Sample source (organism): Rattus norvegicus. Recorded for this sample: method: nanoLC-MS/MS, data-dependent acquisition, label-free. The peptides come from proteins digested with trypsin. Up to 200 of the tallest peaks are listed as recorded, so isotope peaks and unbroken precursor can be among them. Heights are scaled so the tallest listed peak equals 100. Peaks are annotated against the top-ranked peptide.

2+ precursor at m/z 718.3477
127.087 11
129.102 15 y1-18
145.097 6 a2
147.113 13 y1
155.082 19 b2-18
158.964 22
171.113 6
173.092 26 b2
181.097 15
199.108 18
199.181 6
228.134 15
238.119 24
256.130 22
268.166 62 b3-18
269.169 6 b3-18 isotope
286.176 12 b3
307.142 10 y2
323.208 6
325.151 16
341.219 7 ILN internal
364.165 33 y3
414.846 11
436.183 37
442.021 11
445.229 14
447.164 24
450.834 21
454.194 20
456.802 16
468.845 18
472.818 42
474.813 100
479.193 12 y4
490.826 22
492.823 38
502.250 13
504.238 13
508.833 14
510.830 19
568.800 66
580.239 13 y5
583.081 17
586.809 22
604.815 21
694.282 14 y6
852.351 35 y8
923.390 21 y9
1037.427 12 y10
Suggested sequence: ATILNAGTNTDGC[Carbamidomethyl]K 0.99
Chemical formula: C57H98N18O23S
Monoisotopic mass: 1434.6773 Da
Precursor mass error: +2.5 ppm
Matched intensity: 30%
Bond coverage: 11 of 13
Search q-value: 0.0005
From protein: Fatty acid synthase (Fasn, P12785)
Location: 244-257
Measured neutral mass: 1434.681 Da
Termini: one end was not made by the enzyme
Residues the ladder does not order: A1-T2, G7-T8